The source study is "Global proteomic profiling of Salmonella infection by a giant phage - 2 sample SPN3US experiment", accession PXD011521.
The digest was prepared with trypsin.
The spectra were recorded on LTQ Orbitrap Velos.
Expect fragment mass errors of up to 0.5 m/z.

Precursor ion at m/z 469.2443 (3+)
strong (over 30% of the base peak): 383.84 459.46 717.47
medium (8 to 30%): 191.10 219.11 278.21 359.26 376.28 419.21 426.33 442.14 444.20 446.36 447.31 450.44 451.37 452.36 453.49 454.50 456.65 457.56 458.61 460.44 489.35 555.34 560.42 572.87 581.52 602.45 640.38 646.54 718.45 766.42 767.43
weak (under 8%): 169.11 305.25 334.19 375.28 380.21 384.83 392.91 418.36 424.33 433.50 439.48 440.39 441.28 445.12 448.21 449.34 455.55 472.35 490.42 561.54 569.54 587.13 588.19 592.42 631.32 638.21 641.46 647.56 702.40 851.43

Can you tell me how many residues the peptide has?
Length: 13 residues.

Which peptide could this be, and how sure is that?
LMNLPAPNPDAPR, probability 99%

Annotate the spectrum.
278.21 (y5++), 359.26 (b3), 383.84 (y7++), 419.21 (y8++), 426.33 (b8++), 472.35 (b4), 555.34 (y5), 581.52 (y11++), 640.38 (b6), 641.46 (b6 M+1), 766.42 (y7), 767.43 (y7 M+1), 851.43 (b8)

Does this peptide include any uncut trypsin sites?
The peptide contains none.